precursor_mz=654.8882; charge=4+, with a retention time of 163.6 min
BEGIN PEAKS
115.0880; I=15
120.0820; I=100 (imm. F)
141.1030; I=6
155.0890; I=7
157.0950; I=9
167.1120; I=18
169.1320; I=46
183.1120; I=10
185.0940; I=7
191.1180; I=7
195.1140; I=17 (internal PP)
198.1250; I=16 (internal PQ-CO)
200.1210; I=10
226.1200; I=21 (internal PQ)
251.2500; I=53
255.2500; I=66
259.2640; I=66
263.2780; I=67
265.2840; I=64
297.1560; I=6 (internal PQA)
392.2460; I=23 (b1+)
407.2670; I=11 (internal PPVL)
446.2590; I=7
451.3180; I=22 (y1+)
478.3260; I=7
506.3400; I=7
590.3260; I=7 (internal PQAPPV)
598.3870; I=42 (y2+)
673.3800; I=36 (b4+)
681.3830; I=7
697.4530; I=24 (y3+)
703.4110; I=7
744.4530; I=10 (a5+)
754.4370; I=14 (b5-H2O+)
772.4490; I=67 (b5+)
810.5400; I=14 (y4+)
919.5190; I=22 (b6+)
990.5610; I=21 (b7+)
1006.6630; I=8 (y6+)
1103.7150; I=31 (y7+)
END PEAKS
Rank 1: (tmtpro)-SPPSVFAQVPQAPPVLVFK(tmtpro), 0.99
Modifications: a TMTpro tag on the N-terminus and a TMTpro tag on K19 | Calculated monoisotopic mass: 2615.5336 Da | Precursor error: -3.8 ppm | Explained intensity: 51% | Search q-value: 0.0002 | From protein: Aspartate aminotransferase (Got1, G3GZZ0) | Protein's organism: Cricetulus griseus | Neutral mass: 2615.524 Da

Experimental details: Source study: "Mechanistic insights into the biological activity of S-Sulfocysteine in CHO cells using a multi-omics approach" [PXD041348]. The biological source of the sample is Cricetulus griseus. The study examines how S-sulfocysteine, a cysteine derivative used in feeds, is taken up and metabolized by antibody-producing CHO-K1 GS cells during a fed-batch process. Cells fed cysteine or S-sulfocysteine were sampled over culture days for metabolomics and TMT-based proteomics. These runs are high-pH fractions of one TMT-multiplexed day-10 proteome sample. The sample: run type: fraction series; strain: CHO-K1 GS; material: cells; extract: tryptic peptides, high pH reversed-phase fraction; fraction: fraction 4. Proteins were proteolysed with trypsin. Tandem mass spectra were obtained on timsTOF Pro.